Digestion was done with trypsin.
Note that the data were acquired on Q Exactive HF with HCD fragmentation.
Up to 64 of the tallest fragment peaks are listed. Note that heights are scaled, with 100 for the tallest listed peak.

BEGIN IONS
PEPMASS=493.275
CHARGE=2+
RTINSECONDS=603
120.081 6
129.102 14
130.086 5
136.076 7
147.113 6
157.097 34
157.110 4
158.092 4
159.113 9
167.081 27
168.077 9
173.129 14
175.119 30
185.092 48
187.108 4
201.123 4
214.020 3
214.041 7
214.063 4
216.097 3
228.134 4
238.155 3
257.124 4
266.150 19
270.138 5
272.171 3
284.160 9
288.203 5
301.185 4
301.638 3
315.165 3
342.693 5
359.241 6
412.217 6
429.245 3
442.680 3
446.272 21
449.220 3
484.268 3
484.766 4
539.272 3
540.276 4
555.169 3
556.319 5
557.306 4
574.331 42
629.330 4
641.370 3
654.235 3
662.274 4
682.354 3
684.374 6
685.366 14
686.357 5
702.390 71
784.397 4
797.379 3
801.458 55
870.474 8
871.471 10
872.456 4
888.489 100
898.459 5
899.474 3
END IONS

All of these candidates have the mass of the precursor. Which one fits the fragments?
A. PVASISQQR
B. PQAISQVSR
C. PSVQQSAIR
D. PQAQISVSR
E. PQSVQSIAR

Choose C, PSVQQSAIR. Matched ions (b and y): 2 for A, 2 for B, 12 for C, 2 for D and 7 for E.

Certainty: high, 99%
Ion assignments:
888.489	y8
702.390	y6
801.458	y7
185.092	b2
574.331	y5
157.097	a2
175.119	y1
167.081	b2-H2O
446.272	y4
266.150	b3-H2O
685.366	y6-NH3
871.471	y8-NH3
284.160	b3
159.113	int. SV-CO
870.474	y8-H2O
359.241	y3
412.217	b4
684.374	y6-H2O
288.203	y2
342.693	y6-H2O^2
556.319	y5-H2O
540.276	b5
187.108	int. SV
158.092	y1-NH3
484.766	parent-NH3^2
257.124	int. QQ
557.306	y5-NH3
228.134	int. VQ
429.245	y4-NH3
484.268	parent-H2O^2
315.165	int. SVQ
216.097	int. QS